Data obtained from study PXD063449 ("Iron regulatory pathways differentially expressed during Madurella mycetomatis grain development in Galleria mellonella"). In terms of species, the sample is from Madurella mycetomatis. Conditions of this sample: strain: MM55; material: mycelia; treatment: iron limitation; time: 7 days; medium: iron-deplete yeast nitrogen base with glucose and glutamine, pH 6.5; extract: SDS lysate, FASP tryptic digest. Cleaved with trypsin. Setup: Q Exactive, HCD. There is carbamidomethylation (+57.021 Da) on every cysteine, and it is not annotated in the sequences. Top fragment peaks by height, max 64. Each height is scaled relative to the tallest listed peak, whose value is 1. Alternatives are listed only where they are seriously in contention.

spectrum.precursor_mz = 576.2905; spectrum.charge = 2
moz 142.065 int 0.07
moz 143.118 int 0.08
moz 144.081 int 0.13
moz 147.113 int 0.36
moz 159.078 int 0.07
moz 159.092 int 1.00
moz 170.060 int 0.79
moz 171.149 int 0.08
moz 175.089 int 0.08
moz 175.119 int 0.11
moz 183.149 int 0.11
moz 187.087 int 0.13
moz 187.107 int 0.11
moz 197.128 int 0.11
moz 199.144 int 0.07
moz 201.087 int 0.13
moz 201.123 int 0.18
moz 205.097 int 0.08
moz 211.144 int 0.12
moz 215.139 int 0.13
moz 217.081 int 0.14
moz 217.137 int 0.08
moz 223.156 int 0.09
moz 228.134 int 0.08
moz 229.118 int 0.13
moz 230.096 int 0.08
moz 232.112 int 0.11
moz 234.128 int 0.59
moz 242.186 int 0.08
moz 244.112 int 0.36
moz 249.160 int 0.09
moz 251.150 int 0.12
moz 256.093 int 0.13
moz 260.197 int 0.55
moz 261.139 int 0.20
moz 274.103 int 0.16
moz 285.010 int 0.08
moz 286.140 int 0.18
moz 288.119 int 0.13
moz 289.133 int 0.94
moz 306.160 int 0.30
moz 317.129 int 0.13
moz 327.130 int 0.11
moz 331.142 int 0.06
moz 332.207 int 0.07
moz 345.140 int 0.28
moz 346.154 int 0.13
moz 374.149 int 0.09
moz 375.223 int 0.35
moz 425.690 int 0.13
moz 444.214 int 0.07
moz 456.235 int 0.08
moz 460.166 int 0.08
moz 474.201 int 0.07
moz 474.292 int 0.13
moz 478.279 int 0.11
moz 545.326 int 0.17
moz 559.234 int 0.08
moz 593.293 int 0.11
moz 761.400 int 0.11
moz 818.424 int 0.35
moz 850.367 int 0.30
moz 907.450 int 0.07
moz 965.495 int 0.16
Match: WFGSEAVDLK
Confidence: 99%
Lower-ranked matches: nothing close
Molecular formula: C54H78N12O16
Monoisotopic mass: 1150.5659 Da
Precursor error: +0.5 ppm
Cleavages seen: 8 of 9
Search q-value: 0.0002
Organism: Madurella mycetomatis
Peak assignments: 147.113 (y1 +K) | 260.197 (y2 +L) | 375.223 (y3 +D) | 474.292 (y4 +V) | 545.326 (y5 +A) | 761.400 (y7 +SE) | 818.424 (y8 +G) | 965.495 (y9 +F) | 242.186 (y2-H2O) | 306.160 (a2) | 256.093 (internal GSE-H2O) | 274.103 (internal GSE) | 286.140 (internal AVD) | 288.119 (internal SEA) | 345.140 (internal GSEA) | 159.092 (Imm-W)